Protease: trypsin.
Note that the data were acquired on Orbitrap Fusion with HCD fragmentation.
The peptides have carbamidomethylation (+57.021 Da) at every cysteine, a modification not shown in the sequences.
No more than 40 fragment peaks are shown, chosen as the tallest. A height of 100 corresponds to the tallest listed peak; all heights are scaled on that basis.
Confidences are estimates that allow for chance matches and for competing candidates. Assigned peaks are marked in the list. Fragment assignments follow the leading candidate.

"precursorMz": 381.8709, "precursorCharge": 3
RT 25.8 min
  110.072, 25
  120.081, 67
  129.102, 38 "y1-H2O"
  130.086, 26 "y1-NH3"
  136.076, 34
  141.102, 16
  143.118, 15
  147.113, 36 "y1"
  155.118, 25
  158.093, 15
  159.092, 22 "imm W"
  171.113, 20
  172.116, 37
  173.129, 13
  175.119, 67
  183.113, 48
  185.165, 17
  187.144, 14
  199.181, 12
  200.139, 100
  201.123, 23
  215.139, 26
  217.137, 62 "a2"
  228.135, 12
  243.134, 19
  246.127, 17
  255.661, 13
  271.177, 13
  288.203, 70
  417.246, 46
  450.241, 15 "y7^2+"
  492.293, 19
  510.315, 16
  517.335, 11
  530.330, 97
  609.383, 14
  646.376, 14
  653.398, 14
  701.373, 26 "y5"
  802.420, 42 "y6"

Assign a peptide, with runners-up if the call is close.
MLPTWRPDK
Confidence in the match: 0.99

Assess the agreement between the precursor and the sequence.
The calculated m/z equals 381.8708; accordingly, the error equals +0.2 ppm.

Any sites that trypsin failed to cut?
No, none.